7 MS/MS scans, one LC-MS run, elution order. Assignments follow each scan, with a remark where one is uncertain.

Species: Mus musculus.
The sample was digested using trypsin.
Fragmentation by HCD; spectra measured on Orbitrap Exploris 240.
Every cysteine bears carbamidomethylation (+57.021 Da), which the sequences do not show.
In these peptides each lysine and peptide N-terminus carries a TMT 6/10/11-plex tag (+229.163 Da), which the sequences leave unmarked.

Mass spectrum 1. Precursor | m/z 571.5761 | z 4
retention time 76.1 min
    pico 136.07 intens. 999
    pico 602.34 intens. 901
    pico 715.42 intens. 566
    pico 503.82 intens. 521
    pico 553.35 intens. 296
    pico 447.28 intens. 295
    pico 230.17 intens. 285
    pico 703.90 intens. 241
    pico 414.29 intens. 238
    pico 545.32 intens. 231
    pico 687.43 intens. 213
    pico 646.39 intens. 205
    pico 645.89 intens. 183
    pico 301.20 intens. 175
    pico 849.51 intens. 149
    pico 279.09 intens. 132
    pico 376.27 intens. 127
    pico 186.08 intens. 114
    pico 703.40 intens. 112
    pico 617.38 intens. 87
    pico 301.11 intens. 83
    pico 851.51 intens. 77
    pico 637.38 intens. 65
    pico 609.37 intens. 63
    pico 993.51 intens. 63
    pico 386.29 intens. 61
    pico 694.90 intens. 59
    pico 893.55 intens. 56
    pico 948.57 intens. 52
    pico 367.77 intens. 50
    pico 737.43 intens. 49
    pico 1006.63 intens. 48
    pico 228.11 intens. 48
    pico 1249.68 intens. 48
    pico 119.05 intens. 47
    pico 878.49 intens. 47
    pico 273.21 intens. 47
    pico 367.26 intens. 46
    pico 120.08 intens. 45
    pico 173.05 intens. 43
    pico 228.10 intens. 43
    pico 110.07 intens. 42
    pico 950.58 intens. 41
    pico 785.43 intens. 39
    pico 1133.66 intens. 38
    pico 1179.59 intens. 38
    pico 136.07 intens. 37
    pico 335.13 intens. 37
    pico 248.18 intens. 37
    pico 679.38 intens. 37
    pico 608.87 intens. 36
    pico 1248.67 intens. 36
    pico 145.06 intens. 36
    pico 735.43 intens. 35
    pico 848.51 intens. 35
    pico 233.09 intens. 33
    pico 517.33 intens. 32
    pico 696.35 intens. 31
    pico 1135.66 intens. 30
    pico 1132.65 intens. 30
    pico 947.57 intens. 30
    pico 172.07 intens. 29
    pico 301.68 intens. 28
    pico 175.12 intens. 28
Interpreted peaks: imm. Y = 136.07; b4 = 602.34; b5 = 715.42; y4^2 = 503.82; y5^2 = 553.35; y3^2 = 447.28; whole tag = 230.17; b2 = 414.29; b3 = 545.32; a5 = 687.43; y7^2 M+1 = 646.39; y7^2 = 645.89; b1 = 301.20; internal YN[Deamidated] = 279.09; y1 = 376.27; internal GQ = 186.08; y8^2 = 703.40; y6^2 = 617.38; internal N[Deamidated]GQ = 301.11; y7-17^2 = 637.38; b7 = 993.51; a2 = 386.29; y8-17^2 = 694.90; y3 = 893.55; y4 = 1006.63; b6 = 878.49; a1 = 273.21; y2^2 = 367.26; internal N[Deamidated]G = 173.05; y6-17^2 = 608.87; internal N[Deamidated]G-28 = 145.06; a3 = 517.33
Shortlist:
#1 ALMGLYN[Deamidated]GQVLCKK (90%)
PTMs: deamidation on N7
Taxon: Mus musculus
Observed mass: 2282.275 Da

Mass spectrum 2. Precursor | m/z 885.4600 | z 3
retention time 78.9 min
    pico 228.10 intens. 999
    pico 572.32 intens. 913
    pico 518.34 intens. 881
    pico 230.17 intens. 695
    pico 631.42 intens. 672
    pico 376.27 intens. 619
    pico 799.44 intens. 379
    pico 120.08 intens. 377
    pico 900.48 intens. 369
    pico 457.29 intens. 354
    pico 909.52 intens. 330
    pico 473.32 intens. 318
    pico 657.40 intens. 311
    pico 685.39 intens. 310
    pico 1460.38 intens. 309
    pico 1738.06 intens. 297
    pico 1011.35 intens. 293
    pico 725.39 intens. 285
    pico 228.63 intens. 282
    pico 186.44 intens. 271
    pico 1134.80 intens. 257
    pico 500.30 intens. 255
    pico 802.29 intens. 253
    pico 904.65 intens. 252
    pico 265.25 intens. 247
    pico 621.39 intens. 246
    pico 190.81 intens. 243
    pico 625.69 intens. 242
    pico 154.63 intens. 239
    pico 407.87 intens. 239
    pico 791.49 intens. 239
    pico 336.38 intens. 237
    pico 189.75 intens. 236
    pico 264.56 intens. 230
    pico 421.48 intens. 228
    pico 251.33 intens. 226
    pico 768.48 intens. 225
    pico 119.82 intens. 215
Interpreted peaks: b4 = 572.32; y3 = 518.34; whole tag = 230.17; y4 = 631.42; y1 = 376.27; b6 = 799.44; b7 = 900.48; b3 = 457.29; a5 = 657.40; b5 = 685.39; y5 = 768.48
Shortlist:
#1 GGIDINTCN[Deamidated]QN[Deamidated]GLNALHLAAK (35%)
#2 GGIDINTCNQN[Deamidated]GLN[Deamidated]ALHLAAK (35%)
#3 GGIDINTCNQ[Deamidated]N[Deamidated]GLNALHLAAK (10%)
#4 other (20%)
Observed mass: 2653.358 Da

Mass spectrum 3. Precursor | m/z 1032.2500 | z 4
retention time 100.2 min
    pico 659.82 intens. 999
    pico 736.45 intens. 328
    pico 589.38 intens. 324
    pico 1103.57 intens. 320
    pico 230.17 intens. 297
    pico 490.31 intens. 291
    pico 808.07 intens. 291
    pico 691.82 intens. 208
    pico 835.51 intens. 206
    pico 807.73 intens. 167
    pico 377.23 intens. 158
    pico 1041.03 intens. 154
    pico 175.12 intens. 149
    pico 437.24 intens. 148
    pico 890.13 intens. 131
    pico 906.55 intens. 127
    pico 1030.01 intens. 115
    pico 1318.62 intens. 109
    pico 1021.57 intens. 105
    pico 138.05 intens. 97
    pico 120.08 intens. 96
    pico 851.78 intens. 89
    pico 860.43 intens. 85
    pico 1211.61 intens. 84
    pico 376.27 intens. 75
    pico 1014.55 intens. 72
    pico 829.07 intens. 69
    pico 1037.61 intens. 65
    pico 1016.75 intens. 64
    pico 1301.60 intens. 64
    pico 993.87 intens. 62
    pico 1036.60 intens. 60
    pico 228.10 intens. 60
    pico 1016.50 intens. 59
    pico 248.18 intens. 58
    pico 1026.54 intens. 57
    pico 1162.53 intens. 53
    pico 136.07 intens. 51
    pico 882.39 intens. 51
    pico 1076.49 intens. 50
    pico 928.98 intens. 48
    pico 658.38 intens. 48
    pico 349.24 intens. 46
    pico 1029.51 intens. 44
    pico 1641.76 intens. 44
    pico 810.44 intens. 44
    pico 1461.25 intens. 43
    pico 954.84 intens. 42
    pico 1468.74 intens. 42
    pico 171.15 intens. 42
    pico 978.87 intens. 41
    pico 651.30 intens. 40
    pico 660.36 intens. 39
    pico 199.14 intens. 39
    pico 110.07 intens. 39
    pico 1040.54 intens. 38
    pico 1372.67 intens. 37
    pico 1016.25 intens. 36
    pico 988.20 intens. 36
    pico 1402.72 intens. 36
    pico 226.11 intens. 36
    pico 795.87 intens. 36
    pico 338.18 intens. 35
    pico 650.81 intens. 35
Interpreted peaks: y11-64^2 = 659.82; b4 = 736.45; b3 = 589.38; whole tag = 230.17; b2 = 490.31; y11^2 = 691.82; b5 = 835.51; b1 = 377.23; y1 = 175.12; y3 = 437.24; b6 = 906.55; y11-64 = 1318.62; b7 = 1021.57; imm. F = 120.08; y19^3 = 829.07; prec-64^4 M+2 = 1016.75; prec-64^4 M+1 = 1016.50; imm. Y = 136.07; a1 = 349.24; b12 = 1641.76; b20^2 = 1372.67; prec-64^4 = 1016.25; y2 = 338.18
Shortlist:
#1 FLVFVAN[Deamidated]FDENDPKTFEGVDPQNTSM[Oxidation]RDVYR (80%)
#2 other (20%)
Observed mass: 4124.971 Da

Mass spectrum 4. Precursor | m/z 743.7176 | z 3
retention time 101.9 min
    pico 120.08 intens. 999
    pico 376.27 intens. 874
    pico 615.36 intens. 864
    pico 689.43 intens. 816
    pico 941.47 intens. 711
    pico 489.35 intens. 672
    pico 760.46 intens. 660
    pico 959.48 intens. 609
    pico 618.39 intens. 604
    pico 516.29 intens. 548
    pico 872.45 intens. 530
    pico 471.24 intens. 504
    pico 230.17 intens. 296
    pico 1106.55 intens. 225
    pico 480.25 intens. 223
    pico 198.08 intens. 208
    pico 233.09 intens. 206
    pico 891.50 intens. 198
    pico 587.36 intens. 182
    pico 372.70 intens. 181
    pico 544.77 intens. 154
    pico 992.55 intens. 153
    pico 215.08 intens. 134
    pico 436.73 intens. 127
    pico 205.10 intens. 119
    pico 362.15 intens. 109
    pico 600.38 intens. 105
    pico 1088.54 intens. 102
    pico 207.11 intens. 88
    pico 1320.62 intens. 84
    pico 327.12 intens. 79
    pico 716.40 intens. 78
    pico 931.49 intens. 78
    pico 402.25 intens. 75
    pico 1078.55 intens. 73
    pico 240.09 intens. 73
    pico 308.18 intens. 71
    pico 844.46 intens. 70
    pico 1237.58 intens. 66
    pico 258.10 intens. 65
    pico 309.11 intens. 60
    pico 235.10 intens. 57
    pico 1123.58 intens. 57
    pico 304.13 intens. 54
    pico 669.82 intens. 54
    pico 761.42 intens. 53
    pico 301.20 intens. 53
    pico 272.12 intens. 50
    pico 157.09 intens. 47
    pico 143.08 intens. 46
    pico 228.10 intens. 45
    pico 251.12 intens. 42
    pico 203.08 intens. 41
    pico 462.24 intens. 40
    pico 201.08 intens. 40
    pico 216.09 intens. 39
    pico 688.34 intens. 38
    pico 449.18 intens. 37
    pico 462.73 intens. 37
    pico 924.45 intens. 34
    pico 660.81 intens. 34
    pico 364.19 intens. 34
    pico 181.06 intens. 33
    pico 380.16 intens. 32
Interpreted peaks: imm. F = 120.08; y1 = 376.27; b4 = 615.36; y4 = 689.43; b7-18 = 941.47; y2 = 489.35; y5 = 760.46; b7 = 959.48; y3 = 618.39; b3 = 516.29; b6 = 872.45; whole tag = 230.17; b8 = 1106.55; internal TN-18 = 198.08; internal MT = 233.09; y6 = 891.50; a4 = 587.36; y7 = 992.55; internal MT-18 = 215.08; internal MT-28 = 205.10; internal FMT-18 = 362.15; y3-18 = 600.38; b8-18 = 1088.54; internal SF-28 = 207.11; b10-18 = 1320.62; a7 = 931.49; b2 = 402.25; a8 = 1078.55; internal EQ-18 = 240.09; a6 = 844.46; b9 = 1237.58; internal EQ = 258.10; internal SF = 235.10; y8 = 1123.58; internal TMA = 304.13; b1 = 301.20; internal AAE = 272.12; internal AA = 143.08; internal MA = 203.08; internal AE = 201.08; internal TN = 216.09; internal FMT = 380.16
Shortlist:
#1 ATNVEQSFMTMAAEIK (99%)
PTMs: only the fixed ones
Taxon: Mus musculus
Observed mass: 2228.131 Da
Peptide ends: one end was not made by the enzyme

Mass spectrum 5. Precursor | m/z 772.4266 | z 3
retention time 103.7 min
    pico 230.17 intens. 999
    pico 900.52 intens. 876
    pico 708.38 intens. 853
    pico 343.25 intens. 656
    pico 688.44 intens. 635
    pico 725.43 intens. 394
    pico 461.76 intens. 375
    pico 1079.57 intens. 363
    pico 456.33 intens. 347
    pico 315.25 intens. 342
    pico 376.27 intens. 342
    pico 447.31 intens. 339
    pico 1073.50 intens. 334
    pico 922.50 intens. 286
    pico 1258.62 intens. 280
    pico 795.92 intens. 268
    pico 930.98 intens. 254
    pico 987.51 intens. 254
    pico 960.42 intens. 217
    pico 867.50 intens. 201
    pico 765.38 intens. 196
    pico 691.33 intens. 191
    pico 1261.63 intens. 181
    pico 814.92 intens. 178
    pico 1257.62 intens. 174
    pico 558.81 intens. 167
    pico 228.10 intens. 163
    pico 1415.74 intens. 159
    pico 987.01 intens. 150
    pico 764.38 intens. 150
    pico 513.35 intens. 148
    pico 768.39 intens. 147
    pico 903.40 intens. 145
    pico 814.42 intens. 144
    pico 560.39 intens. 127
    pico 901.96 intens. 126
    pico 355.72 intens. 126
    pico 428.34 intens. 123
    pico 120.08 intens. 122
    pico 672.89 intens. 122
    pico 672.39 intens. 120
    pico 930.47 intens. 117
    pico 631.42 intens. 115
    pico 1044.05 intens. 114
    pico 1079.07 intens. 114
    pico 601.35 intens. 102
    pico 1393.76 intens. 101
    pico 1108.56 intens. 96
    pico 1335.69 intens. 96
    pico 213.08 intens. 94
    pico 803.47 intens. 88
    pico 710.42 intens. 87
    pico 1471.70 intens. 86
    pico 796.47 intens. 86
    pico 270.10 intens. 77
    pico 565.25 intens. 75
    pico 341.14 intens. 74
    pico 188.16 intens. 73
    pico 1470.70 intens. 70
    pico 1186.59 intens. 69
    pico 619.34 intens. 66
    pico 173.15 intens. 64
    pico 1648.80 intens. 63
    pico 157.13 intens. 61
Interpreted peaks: whole tag = 230.17; b1 = 343.25; y5 = 688.44; b5 = 725.43; y7^2 = 461.76; b2 = 456.33; a1 = 315.25; y1 = 376.27; y2 = 447.31; y7 = 922.50; y14^2 = 795.92; y17^2 M+1 = 930.98; y18^2 M+1 = 987.51; b7 = 867.50; y18^2 = 987.01; b3 = 513.35; y3 = 560.39; y16^2 = 901.96; a2 = 428.34; y17^2 = 930.47; y4 = 631.42; b12 = 1393.76; y9 = 1108.56; y11 = 1335.69; b6 = 796.47; internal GPD = 270.10; internal GPDA = 341.14
Shortlist:
#1 LLGPDAAINLADPDGALAK and a sodium ion in place of a proton (+21.982 Da), position not fixed by the fragments (90%)
Taxon: Mus musculus
Observed mass: 2314.258 Da

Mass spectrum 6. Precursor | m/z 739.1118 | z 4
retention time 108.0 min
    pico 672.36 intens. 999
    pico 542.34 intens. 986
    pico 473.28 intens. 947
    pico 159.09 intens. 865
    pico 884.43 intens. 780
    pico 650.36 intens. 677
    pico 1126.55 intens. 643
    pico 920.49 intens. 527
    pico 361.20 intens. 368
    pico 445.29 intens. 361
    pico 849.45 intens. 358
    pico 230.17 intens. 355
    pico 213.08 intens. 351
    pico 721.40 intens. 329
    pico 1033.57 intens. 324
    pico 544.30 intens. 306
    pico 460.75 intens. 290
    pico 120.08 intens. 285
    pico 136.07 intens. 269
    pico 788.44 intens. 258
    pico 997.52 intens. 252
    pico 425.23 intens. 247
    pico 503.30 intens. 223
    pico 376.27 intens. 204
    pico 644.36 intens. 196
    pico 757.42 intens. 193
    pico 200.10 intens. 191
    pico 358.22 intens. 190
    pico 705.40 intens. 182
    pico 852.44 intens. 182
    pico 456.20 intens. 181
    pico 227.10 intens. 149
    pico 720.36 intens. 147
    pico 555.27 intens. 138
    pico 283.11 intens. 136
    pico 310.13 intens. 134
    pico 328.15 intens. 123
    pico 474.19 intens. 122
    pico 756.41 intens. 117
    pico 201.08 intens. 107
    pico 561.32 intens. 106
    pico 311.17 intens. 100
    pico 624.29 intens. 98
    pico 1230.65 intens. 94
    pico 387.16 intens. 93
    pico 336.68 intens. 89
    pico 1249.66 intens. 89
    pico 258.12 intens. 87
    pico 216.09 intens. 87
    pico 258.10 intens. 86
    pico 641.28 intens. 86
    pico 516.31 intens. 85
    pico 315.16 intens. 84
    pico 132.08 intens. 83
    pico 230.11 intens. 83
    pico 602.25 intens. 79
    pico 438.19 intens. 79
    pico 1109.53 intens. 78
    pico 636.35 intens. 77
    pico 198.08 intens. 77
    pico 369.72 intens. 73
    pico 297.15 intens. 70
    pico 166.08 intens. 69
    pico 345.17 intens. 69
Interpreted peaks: b3 = 672.36; y3 = 542.34; imm. W = 159.09; b5 = 884.43; b7 = 1126.55; y2 = 445.29; whole tag = 230.17; internal PD = 213.08; b2 = 544.30; imm. F = 120.08; imm. Y = 136.07; y5-64 = 788.44; b6 = 997.52; y1 = 376.27; a3 = 644.36; b1 = 358.22; y4 = 705.40; y5 = 852.44; internal AE = 201.08; internal EWA = 387.16; y10-64 = 1249.66; internal WA = 258.12; internal SGA = 216.09; internal EQ = 258.10; internal PDIEW = 641.28; a2 = 516.31; internal SGAV = 315.16; internal EQ-28 = 230.11; b7-17 = 1109.53; internal SGA-18 = 198.08
Shortlist:
#1 QWQPDIEWAEQFSGAVM[Oxidation]YPS[Dehydrated]K (90%)
PTMs: oxidation on M17 and dehydration on S20
Taxon: Mus musculus
Observed mass: 2952.418 Da

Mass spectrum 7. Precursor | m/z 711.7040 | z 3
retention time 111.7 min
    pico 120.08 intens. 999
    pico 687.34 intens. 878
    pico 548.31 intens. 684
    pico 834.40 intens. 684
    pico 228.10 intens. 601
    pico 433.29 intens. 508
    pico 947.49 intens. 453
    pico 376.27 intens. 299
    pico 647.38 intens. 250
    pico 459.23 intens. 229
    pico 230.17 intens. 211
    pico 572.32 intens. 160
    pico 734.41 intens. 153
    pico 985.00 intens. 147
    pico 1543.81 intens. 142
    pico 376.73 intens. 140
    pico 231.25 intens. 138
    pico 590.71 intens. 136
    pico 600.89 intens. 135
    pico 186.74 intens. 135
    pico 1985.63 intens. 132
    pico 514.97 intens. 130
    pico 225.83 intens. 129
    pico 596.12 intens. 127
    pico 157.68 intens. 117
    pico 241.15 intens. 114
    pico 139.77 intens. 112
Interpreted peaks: imm. F = 120.08; b5 = 687.34; y3 = 548.31; b6 = 834.40; y2 = 433.29; b7 = 947.49; y1 = 376.27; y4 = 647.38; b3 = 459.23; whole tag = 230.17; b4 = 572.32; y5 = 734.41
Shortlist:
#1 GGDIN[Deamidated]FLFTGFSVN[Deamidated]GK (99%)
PTMs: deamidation on N5 and deamidation on N14
Taxon: Mus musculus
Observed mass: 2132.090 Da